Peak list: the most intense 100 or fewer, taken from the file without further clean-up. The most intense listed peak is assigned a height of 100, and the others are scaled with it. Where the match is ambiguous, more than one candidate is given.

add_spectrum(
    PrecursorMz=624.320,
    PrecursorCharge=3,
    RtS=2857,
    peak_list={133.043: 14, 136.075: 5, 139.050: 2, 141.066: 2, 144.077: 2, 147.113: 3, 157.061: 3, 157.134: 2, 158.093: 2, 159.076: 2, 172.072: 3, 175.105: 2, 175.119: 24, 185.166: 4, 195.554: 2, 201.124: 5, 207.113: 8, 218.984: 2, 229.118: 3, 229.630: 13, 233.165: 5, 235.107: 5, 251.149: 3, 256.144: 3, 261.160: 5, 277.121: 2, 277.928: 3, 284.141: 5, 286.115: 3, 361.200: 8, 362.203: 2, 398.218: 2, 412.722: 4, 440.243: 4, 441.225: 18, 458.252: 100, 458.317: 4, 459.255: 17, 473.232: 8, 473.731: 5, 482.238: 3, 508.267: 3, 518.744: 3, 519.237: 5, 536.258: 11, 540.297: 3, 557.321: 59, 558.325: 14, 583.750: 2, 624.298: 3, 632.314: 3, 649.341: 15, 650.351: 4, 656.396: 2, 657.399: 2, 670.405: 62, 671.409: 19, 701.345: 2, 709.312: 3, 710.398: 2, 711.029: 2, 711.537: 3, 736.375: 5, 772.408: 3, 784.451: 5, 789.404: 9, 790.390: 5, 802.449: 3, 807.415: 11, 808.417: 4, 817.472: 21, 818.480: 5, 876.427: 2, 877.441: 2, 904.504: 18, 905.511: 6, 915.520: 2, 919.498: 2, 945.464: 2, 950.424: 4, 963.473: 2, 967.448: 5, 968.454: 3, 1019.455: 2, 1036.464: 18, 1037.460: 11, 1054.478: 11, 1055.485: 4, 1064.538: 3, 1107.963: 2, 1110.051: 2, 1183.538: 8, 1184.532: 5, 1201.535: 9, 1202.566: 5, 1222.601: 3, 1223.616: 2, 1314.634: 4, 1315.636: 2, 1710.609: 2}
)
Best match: NGNLHISAC[+57.0215]SFLVPWR
Certainty: firm
Also possible: -
Mods: carbamidomethylation on C9; Molecular formula: C84H127N25O22S; Theoretical neutral mass: 1869.9308 Da; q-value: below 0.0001; Protein: Metalloproteinase inhibitor 1 (Timp1, P12032); Protein's organism: Mus musculus; Stretches of unproven order: N1-G2, L4-H5
Fragment assignments: 133.043 = imm. C(cam), 141.066 = internal SA-H2O, 144.077 = a2, 158.093 = y1-NH3, 159.076 = internal SA, 172.072 = b2, 175.119 = y1, 201.124 = internal IS, 207.113 = internal SF-CO, 229.630 = y3++, 233.165 = internal FL-CO, 235.107 = internal SF, 251.149 = internal LH, 256.144 = internal PW-CO, 261.160 = internal FL, 284.141 = internal PW, 286.115 = b3, 361.200 = y2, 362.203 = y2 13C, 440.243 = y3-H2O, 441.225 = y3-NH3, 458.252 = y3, 459.255 = y3 13C, 508.267 = a5, 519.237 = b5-NH3, 536.258 = b5, 540.297 = y4-NH3, 557.321 = y4, 558.325 = y4 13C, 632.314 = b6-NH3, 649.341 = b6, 670.405 = y5, 671.409 = y5 13C, 736.375 = b7, 789.404 = b8-H2O, 790.390 = b8-NH3, 807.415 = b8, 808.417 = b8 13C, 817.472 = y6, 818.480 = y6 13C, 904.504 = y7, 905.511 = y7 13C, 950.424 = b9-NH3, 967.448 = b9, 968.454 = b9 13C, 1036.464 = b10-H2O, 1037.460 = b10-H2O 13C, 1054.478 = b10, 1055.485 = b10 13C, 1064.538 = y8, 1183.538 = b11-H2O, 1184.532 = b11-H2O 13C, 1201.535 = b11, 1222.601 = y10, 1314.634 = b12, 1315.636 = b12 13C

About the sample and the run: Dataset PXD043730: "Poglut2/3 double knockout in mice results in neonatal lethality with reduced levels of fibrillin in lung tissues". Organism of origin: Mus musculus. Conditioned serum-free medium (acetone precipitated) or decellularized ECM (urea scraped); reduced with TCEP, alkylated with iodoacetamide, trypsin digested, C18 ZipTip desalted; nanoLC C18 90 min gradient, Q Exactive Plus, positive mode, top-10 HCD DDA. Protein digestion was performed with trypsin. MS2 fragmentation method: HCD.